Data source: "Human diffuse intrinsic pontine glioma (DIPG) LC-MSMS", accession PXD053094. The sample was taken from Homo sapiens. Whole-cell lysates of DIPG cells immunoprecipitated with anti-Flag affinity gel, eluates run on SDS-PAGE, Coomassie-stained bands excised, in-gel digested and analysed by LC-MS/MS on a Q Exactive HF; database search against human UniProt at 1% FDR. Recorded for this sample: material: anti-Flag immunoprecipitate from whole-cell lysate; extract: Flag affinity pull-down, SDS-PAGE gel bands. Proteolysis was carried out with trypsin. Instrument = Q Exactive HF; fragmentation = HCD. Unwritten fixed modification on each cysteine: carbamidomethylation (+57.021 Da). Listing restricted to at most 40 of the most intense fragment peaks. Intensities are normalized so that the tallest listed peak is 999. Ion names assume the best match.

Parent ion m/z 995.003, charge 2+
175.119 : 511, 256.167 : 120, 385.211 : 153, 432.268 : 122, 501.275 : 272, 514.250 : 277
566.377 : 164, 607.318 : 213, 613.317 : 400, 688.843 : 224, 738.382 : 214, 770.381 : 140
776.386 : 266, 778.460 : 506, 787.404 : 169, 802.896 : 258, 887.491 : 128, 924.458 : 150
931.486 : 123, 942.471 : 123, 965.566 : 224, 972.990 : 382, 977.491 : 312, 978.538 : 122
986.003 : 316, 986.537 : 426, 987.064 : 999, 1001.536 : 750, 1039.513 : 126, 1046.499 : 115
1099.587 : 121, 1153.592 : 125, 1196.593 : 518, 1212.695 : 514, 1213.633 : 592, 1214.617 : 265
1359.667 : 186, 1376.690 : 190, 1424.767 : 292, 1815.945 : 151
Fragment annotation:
- 175.119: y(1)
- 432.268: y(3)
- 787.404: y(6)
- 1001.536: y(8)
- 501.275: y(8) 2+
- 1213.633: y(10)
- 607.318: y(10) 2+
- 1376.690: y(11)
- 688.843: y(11) 2+
- 738.382: y(12) 2+
- 802.896: y(13) 2+
- 256.167: b(3)
- 385.211: b(4)
- 514.250: b(5)
- 613.317: b(6)
- 776.386: b(7)
- 770.381: y(6)-NH3
- 1196.593: y(10)-NH3
- 1359.667: y(11)-NH3
- 986.003: prec-H2O 2+
Candidate peptides:
#1 AALEEVYPDLTPEETRR | 99%
Chemical formula: C86H137N23O31
Bonds covered: 9 of 16
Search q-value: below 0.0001
Source protein: 5'-3' exoribonuclease 2 (XRN2, Q9H0D6)
Measured neutral mass: 1987.991 Da
Order taken from the database: A1-L3, P8-D9, L10-T11, P12-E14, T15-R16